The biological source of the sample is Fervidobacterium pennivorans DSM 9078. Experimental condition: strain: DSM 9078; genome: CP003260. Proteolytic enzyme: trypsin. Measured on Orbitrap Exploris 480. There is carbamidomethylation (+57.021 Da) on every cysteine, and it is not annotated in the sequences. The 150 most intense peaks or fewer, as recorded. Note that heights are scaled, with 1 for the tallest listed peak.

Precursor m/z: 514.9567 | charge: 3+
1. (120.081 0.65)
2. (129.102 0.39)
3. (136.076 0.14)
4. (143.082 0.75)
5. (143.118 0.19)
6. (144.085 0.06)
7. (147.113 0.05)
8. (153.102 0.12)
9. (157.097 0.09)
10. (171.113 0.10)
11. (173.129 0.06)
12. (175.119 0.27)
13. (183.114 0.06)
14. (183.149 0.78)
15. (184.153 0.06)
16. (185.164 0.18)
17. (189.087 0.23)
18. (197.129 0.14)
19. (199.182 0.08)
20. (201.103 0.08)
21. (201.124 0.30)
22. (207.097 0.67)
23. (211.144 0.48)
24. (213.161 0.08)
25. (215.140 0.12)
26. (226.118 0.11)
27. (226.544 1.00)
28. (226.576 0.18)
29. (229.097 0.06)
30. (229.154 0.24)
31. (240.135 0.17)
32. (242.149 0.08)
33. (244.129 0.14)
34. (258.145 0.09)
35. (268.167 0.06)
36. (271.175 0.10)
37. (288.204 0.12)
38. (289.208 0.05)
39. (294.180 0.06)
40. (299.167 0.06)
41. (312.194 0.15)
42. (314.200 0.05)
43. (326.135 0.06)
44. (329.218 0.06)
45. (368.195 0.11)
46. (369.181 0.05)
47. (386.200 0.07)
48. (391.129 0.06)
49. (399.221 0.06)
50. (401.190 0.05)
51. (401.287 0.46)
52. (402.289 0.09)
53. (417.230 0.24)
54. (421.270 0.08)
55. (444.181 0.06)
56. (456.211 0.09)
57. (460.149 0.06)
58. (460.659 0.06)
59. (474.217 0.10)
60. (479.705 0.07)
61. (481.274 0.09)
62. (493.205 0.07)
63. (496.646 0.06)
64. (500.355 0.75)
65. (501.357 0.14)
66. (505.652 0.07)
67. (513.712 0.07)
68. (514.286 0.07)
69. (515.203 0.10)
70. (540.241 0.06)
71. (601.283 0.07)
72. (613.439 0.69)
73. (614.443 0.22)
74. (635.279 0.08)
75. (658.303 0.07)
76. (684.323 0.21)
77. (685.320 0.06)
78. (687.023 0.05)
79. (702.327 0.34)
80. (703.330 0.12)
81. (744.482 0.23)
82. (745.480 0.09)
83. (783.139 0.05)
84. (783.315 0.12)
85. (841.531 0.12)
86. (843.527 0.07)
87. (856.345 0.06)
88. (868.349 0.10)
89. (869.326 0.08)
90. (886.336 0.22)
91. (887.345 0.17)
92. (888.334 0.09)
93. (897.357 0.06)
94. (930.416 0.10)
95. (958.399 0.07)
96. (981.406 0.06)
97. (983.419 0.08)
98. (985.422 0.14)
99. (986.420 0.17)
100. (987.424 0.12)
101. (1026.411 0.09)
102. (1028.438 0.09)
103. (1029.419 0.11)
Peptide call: DIKDETPMLVILR
Est. probability: 98%
Modifications: none; Chemical formula: C68H119N17O21S; Monoisotopic mass: 1541.8487 Da; Precursor error: -0.3 ppm; Backbone bonds with an ion: 8 of 12; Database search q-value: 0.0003; Measured neutral mass: 1541.848 Da; Order taken from the database: D1-E5
Identified fragments: 175.119 [y1], 201.124 [a2], 271.175 [y2-NH3], 288.204 [y2], 289.208 [y2 isotope], 329.218 [a3], 401.287 [y3], 402.289 [y3 isotope], 421.270 [y7^2], 474.217 [internal-KDET], 500.355 [y4], 501.357 [y4 isotope], 601.283 [b5], 613.439 [y5], 614.443 [y5 isotope], 684.323 [b6-H2O], 685.320 [b6-H2O isotope], 702.327 [b6], 703.330 [b6 isotope], 744.482 [y6], 745.480 [y6 isotope], 841.531 [y7], 930.416 [b8]